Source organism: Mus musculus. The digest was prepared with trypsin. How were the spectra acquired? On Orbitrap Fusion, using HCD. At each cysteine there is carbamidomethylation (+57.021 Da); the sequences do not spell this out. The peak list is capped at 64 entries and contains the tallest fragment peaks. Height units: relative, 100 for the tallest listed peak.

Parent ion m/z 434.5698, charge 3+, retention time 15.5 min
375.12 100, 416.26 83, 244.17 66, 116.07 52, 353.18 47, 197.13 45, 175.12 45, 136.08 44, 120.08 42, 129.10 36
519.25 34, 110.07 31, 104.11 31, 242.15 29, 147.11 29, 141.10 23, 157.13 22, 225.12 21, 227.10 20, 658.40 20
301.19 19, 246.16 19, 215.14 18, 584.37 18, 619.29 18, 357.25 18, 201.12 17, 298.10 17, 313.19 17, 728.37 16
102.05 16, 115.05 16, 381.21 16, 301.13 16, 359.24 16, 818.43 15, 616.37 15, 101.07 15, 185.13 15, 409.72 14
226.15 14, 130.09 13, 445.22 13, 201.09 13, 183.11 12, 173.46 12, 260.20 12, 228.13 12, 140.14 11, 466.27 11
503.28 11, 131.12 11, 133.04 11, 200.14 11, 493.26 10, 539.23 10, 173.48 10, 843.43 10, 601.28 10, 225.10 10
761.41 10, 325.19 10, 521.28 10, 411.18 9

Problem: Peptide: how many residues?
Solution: The peptide is 10 residues long.

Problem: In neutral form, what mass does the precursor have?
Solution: A neutral mass of 1300.688 Da follows from (m/z − 1.00728) × 3.

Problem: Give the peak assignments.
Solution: y(1) 175.12 | y(2) 246.16 | y(3) 359.24 | y(4) 416.26 | y(5) 658.40 | y(6) 818.43 | y(6)++ 409.72 | b(2)-H2O 225.12 | b(3)-H2O 353.18 | a(1) 102.05 | a(2) 215.14 | internal-GLA 242.15 | Q immonium 101.07 | C(cam) immonium 133.04

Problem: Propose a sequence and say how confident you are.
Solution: ELQLCK[GG]GLAR 99%

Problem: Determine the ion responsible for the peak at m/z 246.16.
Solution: Ion: y(2). m/z: 246.16. Corresponds to the last 2 residues (AR), charge 1+.

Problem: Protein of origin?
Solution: Fatty acid synthase (Fasn, P19096), residues 1138 to 1147.